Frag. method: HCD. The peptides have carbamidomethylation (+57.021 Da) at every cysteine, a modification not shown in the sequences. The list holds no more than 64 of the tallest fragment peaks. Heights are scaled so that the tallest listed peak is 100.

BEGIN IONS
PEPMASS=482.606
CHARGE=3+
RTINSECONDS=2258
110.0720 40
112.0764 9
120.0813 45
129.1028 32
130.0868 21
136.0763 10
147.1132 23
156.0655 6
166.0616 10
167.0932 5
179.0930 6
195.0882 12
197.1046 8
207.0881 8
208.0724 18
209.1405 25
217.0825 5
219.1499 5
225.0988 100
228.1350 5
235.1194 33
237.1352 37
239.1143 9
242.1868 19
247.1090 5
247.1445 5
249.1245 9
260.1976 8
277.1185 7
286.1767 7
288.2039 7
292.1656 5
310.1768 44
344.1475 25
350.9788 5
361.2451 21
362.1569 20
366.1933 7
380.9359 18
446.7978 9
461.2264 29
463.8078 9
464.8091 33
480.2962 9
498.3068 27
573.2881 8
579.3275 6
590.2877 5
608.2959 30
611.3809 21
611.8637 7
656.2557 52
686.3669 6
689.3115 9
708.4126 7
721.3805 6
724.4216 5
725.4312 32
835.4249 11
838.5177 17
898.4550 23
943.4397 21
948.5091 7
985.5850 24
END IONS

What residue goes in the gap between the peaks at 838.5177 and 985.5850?
Between the peaks lies a gap of 147.0673, matching phenylalanine (F), for which the residue mass is 147.0684.

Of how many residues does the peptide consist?
12 amino acid residues.

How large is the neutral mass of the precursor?
Mass (neutral) 1444.796 Da, computed as (m/z − 1.00728) × 3.

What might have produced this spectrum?
  SHHVFLNLHTLK (99%)

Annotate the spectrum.
y1 = 147.1132 | y2 = 260.1976 | y3 = 361.2451 | y4 = 498.3068 | y6 = 725.4312 | y7 = 838.5177 | y8 = 985.5850 | b2 = 225.0988 | b3 = 362.1569 | b4 = 461.2264 | b5 = 608.2959 | b6 = 721.3805 | b7 = 835.4249 | b8 = 948.5091 | y1-H2O = 129.1028 | y1-NH3 = 130.0868 | y2-H2O = 242.1868 | y4-H2O = 480.2962 | y6-NH3 = 708.4126 | b2-H2O = 207.0881 | b3-H2O = 344.1475 | b5-H2O = 590.2877 | a2 = 197.1046 | int. HV-CO = 209.1405 | int. VF-CO = 219.1499 | int. LN = 228.1350 | int. HV = 237.1352 | int. HT = 239.1143 | int. VF = 247.1445 | imm. H = 110.0720 | imm. F = 120.0813

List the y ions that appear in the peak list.
y1, y2, y3, y4, y6, y7 and y8.

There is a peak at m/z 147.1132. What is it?
That peak, m/z 147.1132, is y1: the last residue (K), charge 1+.